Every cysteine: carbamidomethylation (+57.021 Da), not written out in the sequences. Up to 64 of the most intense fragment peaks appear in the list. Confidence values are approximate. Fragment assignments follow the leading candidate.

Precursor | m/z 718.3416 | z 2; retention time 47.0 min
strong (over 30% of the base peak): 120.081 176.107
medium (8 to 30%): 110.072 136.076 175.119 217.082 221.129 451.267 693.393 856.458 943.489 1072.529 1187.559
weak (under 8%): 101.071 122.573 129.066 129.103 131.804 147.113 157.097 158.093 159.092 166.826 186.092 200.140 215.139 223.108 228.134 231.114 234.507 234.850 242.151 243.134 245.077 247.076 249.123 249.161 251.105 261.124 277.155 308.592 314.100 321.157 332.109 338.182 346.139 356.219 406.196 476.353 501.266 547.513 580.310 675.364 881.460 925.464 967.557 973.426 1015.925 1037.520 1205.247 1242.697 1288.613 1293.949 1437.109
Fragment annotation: 120.081: imm F | 136.076: imm Y | 158.093: y1-NH3+ | 175.119: y1+ | 215.139: int LE-CO | 217.082: int TD | 221.129: a2+ | 223.108: int SY-CO | 231.114: b2-H2O+ | 243.134: int LE | 245.077: int DE | 249.123: b2+ | 249.161: int YL-CO | 251.105: int SY | 277.155: int YL | 314.100: int DES-H2O | 321.157: y2-NH3+ | 332.109: int DES | 338.182: y2+ | 346.139: b3-H2O+ | 356.219: int LEL | 406.196: int YLE | 451.267: y3+ | 580.310: y4+ | 693.393: y5+ | 856.458: y6+ | 943.489: y7+ | 1072.529: y8+ | 1187.559: y9+ | 1288.613: y10+
Putative peptide: FTDESYLELYR
Match confidence: almost certain
Mods: none; Elemental formula: C66H94N14O22; Monoisotopic mass: 1434.6667 Da; Error: +1.3 ppm; Share of listed intensity explained: 71%; Bonds covered: 10 of 10; Neutral mass: 1434.669 Da; Order taken from the database: none

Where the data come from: The sample comes from Homo sapiens. Recorded for this sample: clinical group: histologically normal; time: adult; material: monocytes; extract: basic reversed-phase peptide fractionation; method: basic reversed-phase fractionation, LTQ Orbitrap Velos; fraction: 07. The technique used to fragment the peptides was HCD.